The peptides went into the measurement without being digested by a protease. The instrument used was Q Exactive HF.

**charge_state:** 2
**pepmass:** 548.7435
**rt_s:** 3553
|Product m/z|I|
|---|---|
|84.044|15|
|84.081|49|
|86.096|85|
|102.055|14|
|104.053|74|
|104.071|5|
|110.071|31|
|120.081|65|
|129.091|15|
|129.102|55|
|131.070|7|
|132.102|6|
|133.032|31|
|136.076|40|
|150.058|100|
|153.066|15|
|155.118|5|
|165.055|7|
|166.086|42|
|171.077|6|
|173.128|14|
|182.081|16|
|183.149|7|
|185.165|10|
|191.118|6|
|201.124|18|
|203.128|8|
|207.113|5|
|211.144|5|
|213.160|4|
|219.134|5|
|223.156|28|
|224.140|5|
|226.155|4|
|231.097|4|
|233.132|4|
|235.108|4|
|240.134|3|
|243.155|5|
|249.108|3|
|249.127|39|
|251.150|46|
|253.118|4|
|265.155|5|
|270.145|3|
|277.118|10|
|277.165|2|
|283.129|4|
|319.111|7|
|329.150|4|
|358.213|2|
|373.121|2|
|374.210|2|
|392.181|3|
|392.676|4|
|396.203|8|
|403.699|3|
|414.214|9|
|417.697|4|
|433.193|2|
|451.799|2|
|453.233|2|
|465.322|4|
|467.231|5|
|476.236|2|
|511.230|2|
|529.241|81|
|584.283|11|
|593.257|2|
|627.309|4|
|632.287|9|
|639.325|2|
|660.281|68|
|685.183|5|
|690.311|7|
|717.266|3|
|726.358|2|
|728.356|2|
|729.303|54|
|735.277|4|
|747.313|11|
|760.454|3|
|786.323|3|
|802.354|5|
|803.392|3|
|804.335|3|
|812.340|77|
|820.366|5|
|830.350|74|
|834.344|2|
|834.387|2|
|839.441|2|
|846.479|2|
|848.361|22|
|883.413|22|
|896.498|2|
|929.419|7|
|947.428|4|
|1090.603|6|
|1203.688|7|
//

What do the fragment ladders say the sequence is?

The precursor's neutral mass is 1095.472 Da, given m/z 548.7435 and charge 2+.

b ladder, starting at 1.007 for a proton, read from the N-terminus:
b2 251.150: +250.143 = a gap, perhaps H + L/I
b3 414.214: +163.064 = Y
b4 529.241: +115.027 = D
b5 660.281: +131.040 = M
b6 747.313: +87.032 = S
b7 848.361: +101.048 = T
b8 947.428: +99.067 = V
End of the b ladder to MH+ - H2O: 131.04 = M

From these steps alone: (250.143 Da)YDMSTVM.

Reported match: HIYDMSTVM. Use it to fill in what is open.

HI accounts for the 250.143 gap (calc. 250.143).
Peptide mass: 1095.473 Da (calculated).

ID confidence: very strong, 99%
Fragment matches: y1+ 150.058 | y2+ 249.127 | b2+ 251.150 | b3+ 414.214 | b4+ 529.241 | b5+ 660.281 | b6+ 747.313 | b7+ 848.361 | b8+ 947.428 | b3-H2O+ 396.203 | b4-H2O+ 511.230 | b6-H2O+ 729.303 | b7-H2O+ 830.350 | b8-H2O+ 929.419 | a2+ 223.156 | a5+ 632.287 | a7+ 820.366 | int TV-CO 173.128 | int TV 201.124 | int IYD 392.181 | imm. L/I 86.096 | imm. M 104.053 | imm. H 110.071 | imm. Y 136.076